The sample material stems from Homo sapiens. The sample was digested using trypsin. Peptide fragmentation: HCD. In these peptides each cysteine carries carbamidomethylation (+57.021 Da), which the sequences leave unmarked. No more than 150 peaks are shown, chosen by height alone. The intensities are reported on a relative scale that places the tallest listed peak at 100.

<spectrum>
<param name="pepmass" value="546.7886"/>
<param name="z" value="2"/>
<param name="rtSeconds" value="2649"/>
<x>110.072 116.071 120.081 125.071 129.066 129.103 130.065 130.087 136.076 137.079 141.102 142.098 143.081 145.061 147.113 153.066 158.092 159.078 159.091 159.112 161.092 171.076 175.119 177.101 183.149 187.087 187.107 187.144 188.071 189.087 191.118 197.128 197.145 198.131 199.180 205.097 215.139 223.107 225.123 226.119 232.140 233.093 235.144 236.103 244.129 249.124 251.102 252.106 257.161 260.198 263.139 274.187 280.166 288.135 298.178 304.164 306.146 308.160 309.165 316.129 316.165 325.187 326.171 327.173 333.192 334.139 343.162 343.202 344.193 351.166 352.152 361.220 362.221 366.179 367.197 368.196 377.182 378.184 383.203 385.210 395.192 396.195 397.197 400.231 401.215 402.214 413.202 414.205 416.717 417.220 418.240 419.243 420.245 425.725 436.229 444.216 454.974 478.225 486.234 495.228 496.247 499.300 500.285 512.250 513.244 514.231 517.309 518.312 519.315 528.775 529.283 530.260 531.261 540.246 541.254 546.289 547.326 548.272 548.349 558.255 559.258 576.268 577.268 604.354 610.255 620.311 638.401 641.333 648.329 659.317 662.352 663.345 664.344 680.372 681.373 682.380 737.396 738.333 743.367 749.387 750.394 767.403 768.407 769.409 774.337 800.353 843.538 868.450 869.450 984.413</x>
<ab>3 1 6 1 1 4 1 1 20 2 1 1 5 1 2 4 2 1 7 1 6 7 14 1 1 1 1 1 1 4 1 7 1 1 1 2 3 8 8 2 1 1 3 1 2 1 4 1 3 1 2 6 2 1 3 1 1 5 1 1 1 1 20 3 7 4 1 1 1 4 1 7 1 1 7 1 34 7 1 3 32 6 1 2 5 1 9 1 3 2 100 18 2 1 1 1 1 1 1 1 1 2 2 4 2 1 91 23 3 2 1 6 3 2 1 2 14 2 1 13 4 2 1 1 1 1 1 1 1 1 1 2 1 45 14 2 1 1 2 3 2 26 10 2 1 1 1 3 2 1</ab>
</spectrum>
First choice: (pyro)-QLTSYVGSVR
Match confidence: 0.99
Modifications: cyclisation to pyroglutamate on the N-terminus
Molecular formula: C48H77N13O16
Calculated monoisotopic mass: 1091.5611 Da
Error: +1.4 ppm
Intensity explained: 77%
Bond coverage: 8 of 9
Protein match: Nuclear pore complex protein Nup107 (NUP107, P57740)
Position in protein: 308-317
Organism: Homo sapiens
Order not shown by the fragments: Q1-L2
Labelled peaks:
| m/z | ion |
|---|---|
| 136.076 | Y immonium |
| 137.079 | Y immonium iso1 |
| 145.061 | int(GS) |
| 158.092 | y1-NH3 |
| 159.112 | int(SV-CO) |
| 161.092 | int(TS-CO) |
| 171.076 | int(TS-H2O) |
| 175.119 | y1 |
| 187.107 | int(SV) |
| 187.144 | int(LT-CO) |
| 189.087 | int(TS) |
| 197.128 | a2 |
| 198.131 | a2 iso1 |
| 215.139 | int(LT) |
| 223.107 | int(SY-CO) |
| 225.123 | b2 |
| 226.119 | int(VGS-H2O) |
| 233.093 | int(SY-H2O) |
| 235.144 | int(YV-CO) |
| 244.129 | int(VGS) |
| 251.102 | int(SY) |
| 252.106 | int(SY) iso1 |
| 257.161 | y2-NH3 |
| 263.139 | int(YV) |
| 274.187 | y2 |
| 298.178 | a3 |
| 308.160 | b3-H2O |
| 309.165 | b3-H2O iso1 |
| 326.171 | b3 |
| 327.173 | b3 iso1 |
| 334.139 | int(TSY-H2O) |
| 344.193 | y3-NH3 |
| 352.152 | int(TSY) |
| 361.220 | y3 |
| 362.221 | y3 iso1 |
| 385.210 | a4 |
| 395.192 | b4-H2O |
| 396.195 | b4-H2O iso1 |
| 397.197 | b4-H2O iso2 |
| 400.231 | y4-H2O |
| 401.215 | y4-NH3 |
| 413.202 | b4 |
| 414.205 | b4 iso1 |
| 418.240 | y4 |
| 419.243 | y4 iso1 |
| 420.245 | y4 iso2 |
| 425.725 | y8-H2O^2 |
| 499.300 | y5-H2O |
| 500.285 | y5-NH3 |
| 517.309 | y5 |
| 518.312 | y5 iso1 |
| 519.315 | y5 iso2 |
| 548.272 | a5 |
| 558.255 | b5-H2O |
| 559.258 | b5-H2O iso1 |
| 576.268 | b5 |
| 577.268 | b5 iso1 |
| 663.345 | y6-NH3 |
| 664.344 | y6-NH3 iso1 |
| 680.372 | y6 |
| 681.373 | y6 iso1 |
| 682.380 | y6 iso2 |
| 749.387 | y7-H2O |
| 750.394 | y7-H2O iso1 |
| 767.403 | y7 |
| 768.407 | y7 iso1 |
| 769.409 | y7 iso2 |
| 868.450 | y8 |
| 869.450 | y8 iso1 |